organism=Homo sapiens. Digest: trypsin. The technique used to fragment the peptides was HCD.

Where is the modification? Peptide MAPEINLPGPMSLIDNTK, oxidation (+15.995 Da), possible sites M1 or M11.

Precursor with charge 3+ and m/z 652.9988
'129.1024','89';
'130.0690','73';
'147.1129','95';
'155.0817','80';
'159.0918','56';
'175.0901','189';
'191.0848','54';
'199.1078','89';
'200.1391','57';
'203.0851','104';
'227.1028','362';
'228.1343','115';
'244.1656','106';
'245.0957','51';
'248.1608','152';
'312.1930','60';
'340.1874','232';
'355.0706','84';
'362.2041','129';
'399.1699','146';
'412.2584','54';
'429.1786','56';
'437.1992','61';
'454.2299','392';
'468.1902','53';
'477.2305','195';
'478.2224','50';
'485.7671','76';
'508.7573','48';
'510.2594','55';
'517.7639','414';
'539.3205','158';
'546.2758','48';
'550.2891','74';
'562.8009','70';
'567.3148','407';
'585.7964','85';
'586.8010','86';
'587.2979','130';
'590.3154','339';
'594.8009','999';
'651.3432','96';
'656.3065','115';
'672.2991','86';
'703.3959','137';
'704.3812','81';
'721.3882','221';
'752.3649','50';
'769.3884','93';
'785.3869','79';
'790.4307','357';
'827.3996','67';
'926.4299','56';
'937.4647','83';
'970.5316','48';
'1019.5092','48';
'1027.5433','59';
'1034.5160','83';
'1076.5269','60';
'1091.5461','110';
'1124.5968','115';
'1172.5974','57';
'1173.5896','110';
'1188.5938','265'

The site of modification is M11; the peptide is MAPEINLPGPM(ox)SLIDNTK. The evidence from y(9)++ at 517.7639, y(11)++ at 594.8009 and y(11) at 1188.5938 fits M11 and not M1.

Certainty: 0.99
Annotated peaks: 147.1129 y(1), 248.1608 y(2), 362.2041 y(3), 477.2305 y(4), 590.3154 y(5), 703.3959 y(6), 790.4307 y(7), 937.4647 y(8), 1034.5160 y(9), 517.7639 y(9)++, 1091.5461 y(10), 546.2758 y(10)++, 1188.5938 y(11), 594.8009 y(11)++, 651.3432 y(12)++, 203.0851 b(2), 429.1786 b(4), 656.3065 b(6), 769.3884 b(7), 129.1024 y(1)-H2O, 485.7671 y(9)-CH4SO++, 508.7573 y(9)-H2O++, 1027.5433 y(10)-CH4SO, 1124.5968 y(11)-CH4SO, 562.8009 y(11)-CH4SO++, 585.7964 y(11)-H2O++, 752.3649 b(7)-NH3, 175.0901 a(2), 155.0817 int PG, 199.1078 int PE-CO, 200.1391 int IN-CO, 227.1028 int PE, 228.1343 int IN, 245.0957 int PM(ox), 340.1874 int PEI, 399.1699 int PGPM(ox), 454.2299 int PEIN, 567.3148 int PEINL